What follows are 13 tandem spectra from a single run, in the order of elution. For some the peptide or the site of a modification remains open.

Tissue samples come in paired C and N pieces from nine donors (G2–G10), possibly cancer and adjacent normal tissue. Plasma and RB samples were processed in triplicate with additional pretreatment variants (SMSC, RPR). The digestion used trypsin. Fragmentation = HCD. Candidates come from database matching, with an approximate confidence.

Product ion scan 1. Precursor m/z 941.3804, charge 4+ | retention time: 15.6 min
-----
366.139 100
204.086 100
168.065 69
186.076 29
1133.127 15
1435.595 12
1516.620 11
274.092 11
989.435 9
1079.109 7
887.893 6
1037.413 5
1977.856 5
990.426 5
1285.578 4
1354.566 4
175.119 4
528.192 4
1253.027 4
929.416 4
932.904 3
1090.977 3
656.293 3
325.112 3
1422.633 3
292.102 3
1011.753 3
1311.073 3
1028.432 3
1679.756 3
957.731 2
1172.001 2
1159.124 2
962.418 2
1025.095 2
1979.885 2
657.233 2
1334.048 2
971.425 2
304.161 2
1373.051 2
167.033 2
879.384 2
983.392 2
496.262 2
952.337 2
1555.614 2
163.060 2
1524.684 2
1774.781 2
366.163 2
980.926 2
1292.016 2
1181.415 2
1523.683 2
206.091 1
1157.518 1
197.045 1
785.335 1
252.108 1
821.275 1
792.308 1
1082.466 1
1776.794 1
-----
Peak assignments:
168.065 → ox HexNAc-2H2O
175.119 → y1
186.076 → ox HexNAc-H2O
204.086 → ox HexNAc
252.108 → b2
366.139 → ox HexHexNAc
496.262 → y4
528.192 → ox Hex2HexNAc
656.293 → y5
785.335 → y6
887.893 → Y0++
989.435 → Y1++
1090.977 → Y2++
1157.518 → y9
1172.001 → Y3++
1253.027 → Y4++
1285.578 → y11
1334.048 → Y5++
1422.633 → y12
1523.683 → y13
1524.684 → y13 isotope
1774.781 → Y0
1977.856 → Y1
Assignment: NHTHGAC[Carbamidomethyl]LVEC[Carbamidomethyl]PSHR with an N-glycan of about 1988 Da, composition not settled (0.90)

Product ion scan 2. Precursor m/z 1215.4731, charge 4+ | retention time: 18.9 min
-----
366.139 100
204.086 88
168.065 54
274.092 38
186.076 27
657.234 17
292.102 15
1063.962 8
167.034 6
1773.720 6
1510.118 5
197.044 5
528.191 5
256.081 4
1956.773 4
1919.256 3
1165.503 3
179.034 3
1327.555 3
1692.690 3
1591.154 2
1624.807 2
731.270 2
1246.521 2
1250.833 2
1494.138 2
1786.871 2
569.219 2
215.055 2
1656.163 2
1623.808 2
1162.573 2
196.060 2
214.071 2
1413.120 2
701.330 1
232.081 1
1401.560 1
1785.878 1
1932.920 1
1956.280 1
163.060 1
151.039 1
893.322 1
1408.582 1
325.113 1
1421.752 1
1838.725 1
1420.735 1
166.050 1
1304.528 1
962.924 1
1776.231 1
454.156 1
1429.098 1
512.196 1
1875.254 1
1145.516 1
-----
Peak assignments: none made
Assignment: no peptide assigned

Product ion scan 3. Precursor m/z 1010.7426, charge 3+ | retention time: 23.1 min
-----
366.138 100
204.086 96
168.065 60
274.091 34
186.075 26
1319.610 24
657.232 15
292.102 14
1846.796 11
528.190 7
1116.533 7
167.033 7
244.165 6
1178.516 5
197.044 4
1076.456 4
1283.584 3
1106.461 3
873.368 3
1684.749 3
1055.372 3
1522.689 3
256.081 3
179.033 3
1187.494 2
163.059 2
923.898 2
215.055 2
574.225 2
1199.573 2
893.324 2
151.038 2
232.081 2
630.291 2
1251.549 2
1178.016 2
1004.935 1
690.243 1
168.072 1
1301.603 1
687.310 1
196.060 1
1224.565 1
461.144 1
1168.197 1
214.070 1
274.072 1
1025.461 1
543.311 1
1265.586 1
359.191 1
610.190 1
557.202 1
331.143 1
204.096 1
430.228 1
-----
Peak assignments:
168.065 → ox HexNAc-2H2O
186.075 → ox HexNAc-H2O
204.086 → ox HexNAc
244.165 → y2
274.091 → ox NeuAc-H2O
292.102 → ox NeuAc
331.143 → internal C[Carbamidomethyl]GI
359.191 → y3
366.138 → ox HexHexNAc
430.228 → y4
461.144 → b4
528.190 → ox Hex2HexNAc
543.311 → y5
557.202 → b5-NH3
574.225 → b5
657.232 → ox HexHexNAcNeuAc
687.310 → b6
873.368 → b8
923.898 → Y4++
1004.935 → Y5++
1116.533 → Y0
1319.610 → Y1
1522.689 → Y2
1684.749 → Y3
1846.796 → Y4
Assignment: N[Glycan:HexNAc4Hex5NeuAc1]EC[Carbamidomethyl]GILADPK (0.90)
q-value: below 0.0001

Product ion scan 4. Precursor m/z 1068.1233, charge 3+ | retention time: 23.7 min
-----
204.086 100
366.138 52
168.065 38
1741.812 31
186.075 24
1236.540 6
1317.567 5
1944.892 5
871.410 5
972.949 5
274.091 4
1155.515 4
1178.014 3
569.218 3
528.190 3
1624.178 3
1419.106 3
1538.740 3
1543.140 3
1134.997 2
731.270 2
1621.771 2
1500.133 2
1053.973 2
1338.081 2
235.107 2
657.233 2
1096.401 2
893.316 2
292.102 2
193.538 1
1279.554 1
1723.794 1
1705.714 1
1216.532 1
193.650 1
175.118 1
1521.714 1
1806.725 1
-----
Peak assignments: none made
Assignment: no peptide assigned

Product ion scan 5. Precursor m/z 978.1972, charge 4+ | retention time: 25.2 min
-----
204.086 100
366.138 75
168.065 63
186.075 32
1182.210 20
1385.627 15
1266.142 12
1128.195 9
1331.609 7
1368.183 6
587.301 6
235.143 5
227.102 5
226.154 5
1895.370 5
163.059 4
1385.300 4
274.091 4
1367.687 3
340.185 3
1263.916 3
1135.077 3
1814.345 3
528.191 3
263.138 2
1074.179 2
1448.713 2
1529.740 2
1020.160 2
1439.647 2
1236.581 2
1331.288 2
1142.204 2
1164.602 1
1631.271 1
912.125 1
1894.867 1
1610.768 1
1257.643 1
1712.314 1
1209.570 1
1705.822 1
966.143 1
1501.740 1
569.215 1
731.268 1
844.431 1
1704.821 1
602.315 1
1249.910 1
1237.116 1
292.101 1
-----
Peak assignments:
168.065 → ox HexNAc-2H2O
186.075 → ox HexNAc-H2O
204.086 → ox HexNAc
226.154 → internal PK
227.102 → internal PE
235.143 → a2
263.138 → b2
340.185 → internal PEL
366.138 → ox HexHexNAc
528.191 → ox Hex2HexNAc
587.301 → y5
602.315 → b5
844.431 → Y1+++
912.125 → Y2+++
966.143 → Y3+++
1020.160 → Y4+++
1074.179 → Y5+++
1164.602 → Y0++
1266.142 → Y1++
1367.687 → Y2++
1368.183 → Y2++ isotope
1448.713 → Y3++
1501.740 → y14
1529.740 → Y4++
1610.768 → Y5++
Assignment: VYPELPKPSISSNNSKPVEDK, glycosylated (about 1582 Da of glycan, composition uncertain) (0.90)

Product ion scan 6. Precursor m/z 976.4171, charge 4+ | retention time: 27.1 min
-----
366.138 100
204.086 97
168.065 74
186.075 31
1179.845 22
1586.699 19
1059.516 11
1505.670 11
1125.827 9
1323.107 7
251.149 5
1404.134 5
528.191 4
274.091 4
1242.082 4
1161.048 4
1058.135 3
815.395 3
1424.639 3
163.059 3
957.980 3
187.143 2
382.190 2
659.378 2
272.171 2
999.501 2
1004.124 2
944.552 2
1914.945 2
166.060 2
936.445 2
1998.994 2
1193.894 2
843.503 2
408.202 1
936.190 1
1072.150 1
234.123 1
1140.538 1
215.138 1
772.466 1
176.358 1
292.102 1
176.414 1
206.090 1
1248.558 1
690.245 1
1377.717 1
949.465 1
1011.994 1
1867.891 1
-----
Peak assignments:
168.065 → ox HexNAc-2H2O
186.075 → ox HexNAc-H2O
187.143 → internal LT-CO
204.086 → ox HexNAc
215.138 → internal LT
251.149 → b2
272.171 → y2
366.138 → ox HexHexNAc
382.190 → b3
528.191 → ox Hex2HexNAc
659.378 → y6
772.466 → y7
843.503 → y8
944.552 → y9
957.980 → Y0++
1059.516 → Y1++
1161.048 → Y2++
1242.082 → Y3++
1323.107 → Y4++
1404.134 → Y5++
1914.945 → Y0
Assignment: IHMDC[Carbamidomethyl]SNLTALATSKPR plus an N-glycan near 1988 Da; its composition is open (0.90)

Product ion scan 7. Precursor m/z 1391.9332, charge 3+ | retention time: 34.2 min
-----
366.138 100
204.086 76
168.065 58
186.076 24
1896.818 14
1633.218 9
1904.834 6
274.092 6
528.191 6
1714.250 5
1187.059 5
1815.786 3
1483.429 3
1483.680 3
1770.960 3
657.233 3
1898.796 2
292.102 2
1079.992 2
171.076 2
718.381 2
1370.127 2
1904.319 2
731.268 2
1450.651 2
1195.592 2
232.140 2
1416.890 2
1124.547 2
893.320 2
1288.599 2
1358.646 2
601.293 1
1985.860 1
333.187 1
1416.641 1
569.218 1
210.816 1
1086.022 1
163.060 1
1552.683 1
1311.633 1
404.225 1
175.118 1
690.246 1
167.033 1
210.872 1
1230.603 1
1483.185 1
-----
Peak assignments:
168.065 → ox HexNAc-2H2O
175.118 → y1
186.076 → ox HexNAc-H2O
204.086 → ox HexNAc
232.140 → y2
274.092 → ox NeuAc-H2O
292.102 → ox NeuAc
333.187 → y3
366.138 → ox HexHexNAc
404.225 → y4
528.191 → ox Hex2HexNAc
657.233 → ox HexHexNAcNeuAc
718.381 → y7
1124.547 → y10
1187.059 → Y1++
1195.592 → y11
1288.599 → Y2++
1358.646 → y12
1450.651 → Y4++
Assignment: ITPNNNGTYAC[Carbamidomethyl]FVSNLATGR plus an N-glycan near 2003 Da; its composition is open, taking the precursor as the M+1 isotope peak (0.90)

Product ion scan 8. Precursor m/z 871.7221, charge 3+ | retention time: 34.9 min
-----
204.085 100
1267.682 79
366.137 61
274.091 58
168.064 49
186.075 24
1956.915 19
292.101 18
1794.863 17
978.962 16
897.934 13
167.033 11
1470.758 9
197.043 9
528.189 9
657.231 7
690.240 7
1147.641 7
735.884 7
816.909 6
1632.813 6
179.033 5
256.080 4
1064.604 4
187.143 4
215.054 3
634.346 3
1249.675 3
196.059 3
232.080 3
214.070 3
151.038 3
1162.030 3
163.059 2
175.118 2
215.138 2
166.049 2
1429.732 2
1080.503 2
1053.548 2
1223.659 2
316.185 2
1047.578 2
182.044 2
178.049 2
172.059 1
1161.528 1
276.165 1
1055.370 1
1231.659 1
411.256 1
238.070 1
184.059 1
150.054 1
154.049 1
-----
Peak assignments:
168.064 → ox HexNAc-2H2O
175.118 → y1
186.075 → ox HexNAc-H2O
187.143 → a2
204.085 → ox HexNAc
215.138 → b2
274.091 → ox NeuAc-H2O
276.165 → y2
292.101 → ox NeuAc
316.185 → b3
366.137 → ox HexHexNAc
411.256 → b4-H2O
528.189 → ox Hex2HexNAc
634.346 → Y1++
657.231 → ox HexHexNAcNeuAc
735.884 → Y2++
816.909 → Y3++
897.934 → Y4++
978.962 → Y5++
1064.604 → Y0
1267.682 → Y1
1470.758 → Y2
1632.813 → Y3
1794.863 → Y4
1956.915 → Y5
Assignment: TLTLFN[Glycan:HexNAc3Hex4NeuAc1]VTR (0.90)
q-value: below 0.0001

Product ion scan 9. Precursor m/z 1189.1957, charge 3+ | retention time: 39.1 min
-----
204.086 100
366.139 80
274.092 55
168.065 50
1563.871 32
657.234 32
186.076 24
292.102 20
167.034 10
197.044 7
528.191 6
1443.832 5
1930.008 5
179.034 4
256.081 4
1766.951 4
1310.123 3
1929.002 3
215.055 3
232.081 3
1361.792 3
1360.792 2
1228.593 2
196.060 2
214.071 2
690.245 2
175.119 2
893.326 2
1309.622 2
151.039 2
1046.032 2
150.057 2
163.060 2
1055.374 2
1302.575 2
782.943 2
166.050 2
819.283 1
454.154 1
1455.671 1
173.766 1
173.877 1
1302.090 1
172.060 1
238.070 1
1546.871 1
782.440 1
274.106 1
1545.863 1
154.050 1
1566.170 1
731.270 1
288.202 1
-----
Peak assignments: none made
Assignment: not identified

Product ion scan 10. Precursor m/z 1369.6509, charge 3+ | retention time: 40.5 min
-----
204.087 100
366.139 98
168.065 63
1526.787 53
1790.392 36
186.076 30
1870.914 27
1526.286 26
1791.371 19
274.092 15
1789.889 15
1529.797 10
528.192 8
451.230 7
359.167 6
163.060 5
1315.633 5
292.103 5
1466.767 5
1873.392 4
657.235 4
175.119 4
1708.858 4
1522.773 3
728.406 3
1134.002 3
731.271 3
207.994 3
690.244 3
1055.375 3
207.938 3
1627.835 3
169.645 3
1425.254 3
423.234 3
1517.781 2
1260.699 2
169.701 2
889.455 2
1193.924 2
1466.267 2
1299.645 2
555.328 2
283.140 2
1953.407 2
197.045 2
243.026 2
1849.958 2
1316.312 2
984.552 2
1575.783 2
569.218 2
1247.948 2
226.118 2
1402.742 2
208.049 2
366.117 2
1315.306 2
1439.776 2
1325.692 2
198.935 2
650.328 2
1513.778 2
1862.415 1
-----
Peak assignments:
168.065 → ox HexNAc-2H2O
175.119 → y1
186.076 → ox HexNAc-H2O
204.087 → ox HexNAc
359.167 → b3
366.139 → ox HexHexNAc
528.192 → ox Hex2HexNAc
984.552 → b9
1260.699 → b11
1513.778 → y14-H2O
1526.286 → Y1++
1526.787 → Y1++ isotope
1529.797 → b14
1627.835 → Y2++
1708.858 → Y3++
1789.889 → Y4++
1790.392 → Y4++ isotope
1870.914 → Y5++
Assignment: RSDSVILNVLYGPDAPTISPLNTSYR, glycosylated (about 1257 Da of glycan, composition uncertain), taking the precursor as the M+1 isotope peak (0.90)

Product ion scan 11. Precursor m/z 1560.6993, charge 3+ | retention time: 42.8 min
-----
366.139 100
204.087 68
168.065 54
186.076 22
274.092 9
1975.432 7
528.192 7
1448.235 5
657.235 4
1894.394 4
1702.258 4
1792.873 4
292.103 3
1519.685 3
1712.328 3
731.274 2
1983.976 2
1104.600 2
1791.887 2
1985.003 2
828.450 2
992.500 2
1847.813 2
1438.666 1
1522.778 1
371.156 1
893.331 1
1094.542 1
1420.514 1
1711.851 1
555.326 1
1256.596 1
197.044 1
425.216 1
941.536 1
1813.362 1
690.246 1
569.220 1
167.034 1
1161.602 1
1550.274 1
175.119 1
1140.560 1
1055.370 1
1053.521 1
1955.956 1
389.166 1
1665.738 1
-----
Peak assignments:
168.065 → ox HexNAc-2H2O
175.119 → y1
186.076 → ox HexNAc-H2O
204.087 → ox HexNAc
366.139 → ox HexHexNAc
371.156 → b4-H2O
389.166 → b4
425.216 → y3
528.192 → ox Hex2HexNAc
828.450 → b8
941.536 → b9
1104.600 → b10
1448.235 → Y1++
1711.851 → Y4++
1792.873 → Y5++
Assignment: SDSVILNVLYGPDAPTISPLNTSYR carrying about 1988 Da of N-glycan of unsettled composition (0.90)

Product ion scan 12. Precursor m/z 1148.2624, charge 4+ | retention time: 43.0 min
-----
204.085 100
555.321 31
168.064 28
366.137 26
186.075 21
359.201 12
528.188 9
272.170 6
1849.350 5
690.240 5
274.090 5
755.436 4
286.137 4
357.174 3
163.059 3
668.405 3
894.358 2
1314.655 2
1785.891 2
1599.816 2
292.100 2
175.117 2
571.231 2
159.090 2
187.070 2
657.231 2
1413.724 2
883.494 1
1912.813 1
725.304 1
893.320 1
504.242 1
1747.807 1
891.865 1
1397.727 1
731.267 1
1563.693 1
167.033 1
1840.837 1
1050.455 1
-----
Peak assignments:
159.090 → Imm-W
168.064 → ox HexNAc-2H2O
175.117 → y1
186.075 → ox HexNAc-H2O
187.070 → b2
204.085 → ox HexNAc
272.170 → y2
286.137 → b3
357.174 → b4
359.201 → y3
366.137 → ox HexHexNAc
504.242 → b5
528.188 → ox Hex2HexNAc
555.321 → y5
571.231 → internal PETQD
668.405 → y6
755.436 → y7
883.494 → y8
894.358 → b8
1747.807 → Y0++
1849.350 → Y1++
1912.813 → b17
Assignment: DAVAFTC[Carbamidomethyl]EPETQDATYLWWVNNQSLPVSPR with an N-glycan of about 1095 Da, composition not settled (0.90)

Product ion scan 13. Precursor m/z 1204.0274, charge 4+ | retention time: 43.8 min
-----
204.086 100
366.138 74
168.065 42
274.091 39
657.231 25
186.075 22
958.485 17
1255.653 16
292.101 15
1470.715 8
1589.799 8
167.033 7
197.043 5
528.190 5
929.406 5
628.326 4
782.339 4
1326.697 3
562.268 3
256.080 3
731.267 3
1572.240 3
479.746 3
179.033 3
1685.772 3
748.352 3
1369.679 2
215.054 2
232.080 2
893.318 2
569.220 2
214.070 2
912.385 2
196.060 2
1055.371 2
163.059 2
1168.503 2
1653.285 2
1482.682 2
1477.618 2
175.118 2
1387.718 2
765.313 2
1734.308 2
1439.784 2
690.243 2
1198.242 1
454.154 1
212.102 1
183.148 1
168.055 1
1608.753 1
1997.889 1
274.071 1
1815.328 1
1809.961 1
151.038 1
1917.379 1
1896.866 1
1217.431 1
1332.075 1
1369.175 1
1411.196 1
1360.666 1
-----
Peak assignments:
168.065 → ox HexNAc-2H2O
175.118 → y1
186.075 → ox HexNAc-H2O
204.086 → ox HexNAc
212.102 → b2
274.091 → ox NeuAc-H2O
292.101 → ox NeuAc
366.138 → ox HexHexNAc
479.746 → y8++
528.190 → ox Hex2HexNAc
562.268 → y5
628.326 → y11++
657.231 → ox HexHexNAcNeuAc
748.352 → y6
765.313 → b7-NH3
782.339 → b7
912.385 → b8-NH3
929.406 → b8
958.485 → y8
1255.653 → y11
1326.697 → y12
1369.175 → Y0++
1369.679 → Y0++ isotope
1439.784 → y13
1470.715 → Y1++
1482.682 → b14
1572.240 → Y2++
1653.285 → Y3++
1734.308 → Y4++
1815.328 → Y5++
Assignment: NPNNDQVFPN[Glycan:HexNAc4Hex6NeuAc1]GTLAPSIPIWGGSWR (0.90)
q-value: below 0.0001